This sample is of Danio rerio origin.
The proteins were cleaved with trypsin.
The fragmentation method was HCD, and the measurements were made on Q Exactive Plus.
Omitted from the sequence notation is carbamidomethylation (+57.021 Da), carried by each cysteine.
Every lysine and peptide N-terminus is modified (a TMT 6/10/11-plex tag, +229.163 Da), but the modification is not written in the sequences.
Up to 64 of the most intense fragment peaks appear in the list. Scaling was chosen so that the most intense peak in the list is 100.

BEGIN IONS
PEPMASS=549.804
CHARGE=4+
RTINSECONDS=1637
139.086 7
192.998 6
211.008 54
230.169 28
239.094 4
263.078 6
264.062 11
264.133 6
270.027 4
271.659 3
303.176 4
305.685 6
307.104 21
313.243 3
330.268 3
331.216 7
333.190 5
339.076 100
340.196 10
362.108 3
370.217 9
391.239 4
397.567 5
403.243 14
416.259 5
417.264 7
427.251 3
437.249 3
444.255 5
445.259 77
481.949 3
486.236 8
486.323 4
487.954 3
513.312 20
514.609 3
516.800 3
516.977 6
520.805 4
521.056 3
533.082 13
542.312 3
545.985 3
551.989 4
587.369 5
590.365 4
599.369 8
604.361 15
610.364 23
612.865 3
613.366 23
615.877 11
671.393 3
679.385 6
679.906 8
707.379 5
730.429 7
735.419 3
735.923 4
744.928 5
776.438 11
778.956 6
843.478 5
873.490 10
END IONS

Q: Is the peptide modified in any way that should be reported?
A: Yes, it has phosphorylation on S10.

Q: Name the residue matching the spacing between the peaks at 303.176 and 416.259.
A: Taking the difference yields 113.083, in agreement with leucine or isoleucine (L/I), residue mass 113.084.

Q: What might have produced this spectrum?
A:
1. TNPPTQKPPS[Phospho]PPLAGR (confident, 99%)

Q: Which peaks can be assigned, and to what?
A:
* 230.169 = tag ion
* 303.176 = y3
* 305.685 = y6²⁺
* 331.216 = b1
* 340.196 = y7-H3PO4²⁺
* 362.108 = internal-PPS[Phospho]
* 416.259 = y4
* 417.264 = a2
* 427.251 = b2-H2O
* 437.249 = y9-H3PO4²⁺
* 445.259 = b2
* 486.236 = y9²⁺
* 486.323 = internal-QK
* 513.312 = y5
* 542.312 = b3
* 587.369 = internal-TQK
* 604.361 = b7-H2O²⁺
* 610.364 = y6
* 613.366 = b7²⁺
* 615.877 = y10-H3PO4²⁺
* 679.385 = y7-H3PO4
* 679.906 = y11-H3PO4²⁺
* 730.429 = y12-H3PO4²⁺
* 744.928 = b10-H3PO4²⁺
* 776.438 = y8-H3PO4
* 778.956 = y13-H3PO4²⁺
* 873.490 = y9-H3PO4

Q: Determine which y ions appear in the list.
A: y3, y4, y5, y6 and y9.

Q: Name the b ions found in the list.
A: b1, b2, b3 and b7.

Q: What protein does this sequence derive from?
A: Abl interactor 1a isoform X1 (abi1a, A0A8M3AND6), residues 175 to 190.